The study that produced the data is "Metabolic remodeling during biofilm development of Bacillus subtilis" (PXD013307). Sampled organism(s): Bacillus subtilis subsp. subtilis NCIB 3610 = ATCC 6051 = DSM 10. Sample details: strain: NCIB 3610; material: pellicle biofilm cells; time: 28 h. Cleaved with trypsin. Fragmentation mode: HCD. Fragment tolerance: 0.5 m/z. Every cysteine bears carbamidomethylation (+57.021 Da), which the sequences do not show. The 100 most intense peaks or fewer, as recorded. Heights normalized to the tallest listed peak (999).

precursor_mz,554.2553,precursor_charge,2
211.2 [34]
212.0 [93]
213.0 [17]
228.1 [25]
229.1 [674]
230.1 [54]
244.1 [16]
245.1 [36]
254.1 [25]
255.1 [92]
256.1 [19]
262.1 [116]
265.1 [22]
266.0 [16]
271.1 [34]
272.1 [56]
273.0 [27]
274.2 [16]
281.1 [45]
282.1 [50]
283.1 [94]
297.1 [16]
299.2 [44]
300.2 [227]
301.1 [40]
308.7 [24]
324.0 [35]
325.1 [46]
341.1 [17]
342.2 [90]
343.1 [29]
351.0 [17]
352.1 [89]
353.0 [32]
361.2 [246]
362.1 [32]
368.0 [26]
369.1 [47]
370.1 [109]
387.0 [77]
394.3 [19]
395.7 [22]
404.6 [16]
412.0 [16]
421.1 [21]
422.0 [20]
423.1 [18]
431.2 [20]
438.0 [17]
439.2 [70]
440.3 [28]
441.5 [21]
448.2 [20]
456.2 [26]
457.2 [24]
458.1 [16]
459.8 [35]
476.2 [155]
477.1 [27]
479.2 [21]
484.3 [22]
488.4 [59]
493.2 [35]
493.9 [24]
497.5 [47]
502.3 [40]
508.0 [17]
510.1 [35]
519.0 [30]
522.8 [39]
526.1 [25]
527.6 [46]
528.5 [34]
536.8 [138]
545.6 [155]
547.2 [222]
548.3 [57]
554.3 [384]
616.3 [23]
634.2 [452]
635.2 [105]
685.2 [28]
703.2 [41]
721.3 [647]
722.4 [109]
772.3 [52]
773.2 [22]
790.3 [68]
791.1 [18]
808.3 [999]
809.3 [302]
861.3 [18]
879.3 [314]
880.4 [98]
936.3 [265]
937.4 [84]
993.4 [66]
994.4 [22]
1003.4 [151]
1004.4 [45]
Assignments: 262.1 y(2) +SR | 361.2 y(3) +V | 476.2 y(4) +D | 547.2 y(5) +A | 634.2 y(6) +S | 721.3 y(7) +S | 808.3 y(8) +S | 879.3 y(9) +A | 936.3 y(10) +G | 993.4 y(11) +G | 229.1 b(3) +NGG | 300.2 b(4) +A | 387.0 b(5) +S | 245.1 y(2)-NH3 | 616.3 y(6)-H2O | 703.2 y(7)-H2O | 352.1 y(7)-H2O 2+ | 790.3 y(8)-H2O | 212.0 b(3)-NH3 | 282.1 b(4)-H2O | 283.1 b(4)-NH3 | 369.1 b(5)-H2O | 370.1 b(5)-NH3 | 456.2 b(6)-H2O | 272.1 a(4) | 362.1 y(3) isotope | 477.1 y(4) isotope | 548.3 y(5) isotope | 635.2 y(6) isotope | 722.4 y(7) isotope | 791.1 y(8)-H2O isotope | 809.3 y(8) isotope | 880.4 y(9) isotope | 937.4 y(10) isotope | 994.4 y(11) isotope
Suggested sequence: NGGASSSADVSR
Confidence in the match: almost certain
Mods: none; Explained intensity: 69%; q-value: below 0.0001; Protein: ATP-dependent protease ATPase subunit ClpY (clpY, P39778); Protein positions: 287-298; Order taken from the database: S11-R12